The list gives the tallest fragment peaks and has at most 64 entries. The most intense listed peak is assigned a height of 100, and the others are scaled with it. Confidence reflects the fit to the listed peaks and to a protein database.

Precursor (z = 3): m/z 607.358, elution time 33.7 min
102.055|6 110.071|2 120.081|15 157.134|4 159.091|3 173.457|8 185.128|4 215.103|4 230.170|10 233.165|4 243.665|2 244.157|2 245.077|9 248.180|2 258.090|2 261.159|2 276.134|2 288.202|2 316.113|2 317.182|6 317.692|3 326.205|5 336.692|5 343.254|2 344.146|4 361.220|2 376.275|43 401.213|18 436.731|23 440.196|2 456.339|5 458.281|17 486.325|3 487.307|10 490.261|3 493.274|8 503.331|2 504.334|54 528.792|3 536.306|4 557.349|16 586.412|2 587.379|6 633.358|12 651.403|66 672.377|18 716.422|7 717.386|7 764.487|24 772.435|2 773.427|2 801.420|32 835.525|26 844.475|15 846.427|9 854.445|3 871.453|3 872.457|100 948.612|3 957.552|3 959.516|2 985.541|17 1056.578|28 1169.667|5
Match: (+229.16)-K(+100.02)VDEAIALFQK(+229.16)
P(correct): 0.90
PTMs: a TMT 6/10/11-plex tag on the N-terminus, succinylation on K1 and a TMT 6/10/11-plex tag on K11; Molecular formula: C78[13C]8H140N16[15N]2O24; Monoisotopic mass: 1819.0497 Da; Protein match: Valine--tRNA ligase (VARS1, P26640); Protein positions: 1252-1262; Observed mass: 1819.052 Da; Stretches of unproven order: none
Peak labels: imm(E) 102.06; imm(F) 120.08; AI-CO internal 157.13; AI internal 185.13; VD internal 215.10; cleaved tag 230.17; LF-CO internal 233.17; y2-NH3^2 244.16; DE internal 245.08; LF internal 261.16; FQ internal 276.13; DEA internal 316.11; y3-NH3^2 317.69; y3^2 326.21; b3^2 336.69; VDE internal 344.15; y1 376.28; b4^2 401.21; b5^2 436.73; b1 458.28; y2-H2O 486.33; y2-NH3 487.31; b6^2 493.27; y2 504.33; b7^2 528.79; b2 557.35; y3 651.40; b3 672.38; y4 764.49; a4 773.43; b4 801.42; y5 835.53; b5-H2O 854.45; b5 872.46; y6 948.61; a6 957.55; b6 985.54; b7 1056.58; b8 1169.67

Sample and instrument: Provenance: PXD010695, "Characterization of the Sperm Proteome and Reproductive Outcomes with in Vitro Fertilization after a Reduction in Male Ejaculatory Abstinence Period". Derived from Homo sapiens. The sample: material: sperm from semen; clinical group: normal. The sample was digested using trypsin. Run on Orbitrap Fusion, fragmented with HCD.